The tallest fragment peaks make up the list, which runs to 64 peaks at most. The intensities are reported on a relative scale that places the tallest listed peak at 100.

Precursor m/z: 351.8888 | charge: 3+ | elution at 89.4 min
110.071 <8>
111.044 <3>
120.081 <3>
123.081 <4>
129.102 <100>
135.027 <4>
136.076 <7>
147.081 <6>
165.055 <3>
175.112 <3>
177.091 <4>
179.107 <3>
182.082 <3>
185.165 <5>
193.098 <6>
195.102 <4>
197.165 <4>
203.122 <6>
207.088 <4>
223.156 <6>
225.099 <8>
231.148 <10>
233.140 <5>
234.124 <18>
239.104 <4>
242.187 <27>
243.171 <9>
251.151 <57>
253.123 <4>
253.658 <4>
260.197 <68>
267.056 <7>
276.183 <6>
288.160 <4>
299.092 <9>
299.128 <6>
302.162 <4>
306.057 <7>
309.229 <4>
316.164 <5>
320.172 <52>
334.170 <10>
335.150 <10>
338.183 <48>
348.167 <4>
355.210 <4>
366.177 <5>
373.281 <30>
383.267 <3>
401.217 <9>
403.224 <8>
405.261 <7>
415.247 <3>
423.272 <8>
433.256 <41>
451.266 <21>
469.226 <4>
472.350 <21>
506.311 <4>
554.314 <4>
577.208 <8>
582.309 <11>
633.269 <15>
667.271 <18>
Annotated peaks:
- 260.20: y2+
- 373.28: y3+
- 472.35: y4+
- 251.15: b2+
- 338.18: b3+
- 451.27: b4+
- 582.31: b5+
- 242.19: y2-H2O+
- 243.17: y2-NH3+
- 233.14: b2-H2O+
- 320.17: b3-H2O+
- 433.26: b4-H2O+
- 223.16: a2+
- 423.27: a4+
- 554.31: a5+
- 207.09: internal HS-H2O
- 225.10: internal HS
- 469.23: internal HSIM
- 110.07: imm. H
ID: LHSIMVLKL
Estimated probability: 99%
Mods: none
Source protein: Importin-5 (IPO5, O00410)
Location: 489-497
Neutral mass: 1052.645 Da

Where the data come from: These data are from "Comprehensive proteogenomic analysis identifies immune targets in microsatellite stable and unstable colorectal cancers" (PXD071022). The sample is from Homo sapiens. HLA class I immunopeptidomics of primary colorectal tumours was combined with matched RNA-seq. The aim was to find tumour-associated and aberrantly expressed tumour-specific antigens, and to test whether microsatellite-stable tumours are antigen poor compared with microsatellite-unstable ones. Each tumour gave one immunoprecipitation, injected twice. Conditions of this sample: material: primary tumor tissue (colon); clinical group: colorectal adenocarcinoma; extract: HLA class I peptides (W6/32 immunoprecipitation). Measurement was carried out with no protease digestion. Spectra from Orbitrap Ascend.